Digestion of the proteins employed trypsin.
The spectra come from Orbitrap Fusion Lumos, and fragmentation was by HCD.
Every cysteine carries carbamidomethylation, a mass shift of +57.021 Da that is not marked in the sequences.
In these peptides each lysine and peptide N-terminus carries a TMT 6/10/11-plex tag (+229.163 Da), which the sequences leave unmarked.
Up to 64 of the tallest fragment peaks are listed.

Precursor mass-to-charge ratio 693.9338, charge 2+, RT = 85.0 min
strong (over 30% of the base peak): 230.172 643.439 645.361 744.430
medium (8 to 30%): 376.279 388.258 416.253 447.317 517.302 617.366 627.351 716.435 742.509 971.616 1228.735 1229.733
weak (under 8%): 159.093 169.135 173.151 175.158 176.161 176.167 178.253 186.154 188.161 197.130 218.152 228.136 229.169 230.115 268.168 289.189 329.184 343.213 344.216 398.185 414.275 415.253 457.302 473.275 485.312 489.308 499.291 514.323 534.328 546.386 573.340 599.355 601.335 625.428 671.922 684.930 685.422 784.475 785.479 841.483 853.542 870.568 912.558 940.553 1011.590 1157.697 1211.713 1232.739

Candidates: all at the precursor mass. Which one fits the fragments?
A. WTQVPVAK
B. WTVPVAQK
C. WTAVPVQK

A: WTQVPVAK. Matches among the b and y ions: 14 for A, 6 for B and 6 for C.

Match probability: 99%
Fragment annotation: 376.279 -> y1; 447.317 -> y2; 546.386 -> y3; 643.439 -> y4; 742.509 -> y5; 870.568 -> y6; 971.616 -> y7; 416.253 -> b1; 517.302 -> b2; 645.361 -> b3; 744.430 -> b4; 841.483 -> b5; 940.553 -> b6; 1011.590 -> b7; 625.428 -> y4-H2O; 853.542 -> y6-NH3; 499.291 -> b2-H2O; 627.351 -> b3-H2O; 388.258 -> a1; 489.308 -> a2; 617.366 -> a3; 716.435 -> a4; 912.558 -> a6; 684.930 -> precursor-H2O²⁺; 685.422 -> precursor-NH3²⁺; 169.135 -> internal VP-CO; 197.130 -> internal VP; 228.136 -> internal QV; 230.115 -> internal TQ; 268.168 -> internal PVA; 329.184 -> internal TQV; 159.093 -> imm W; 230.172 -> tag ion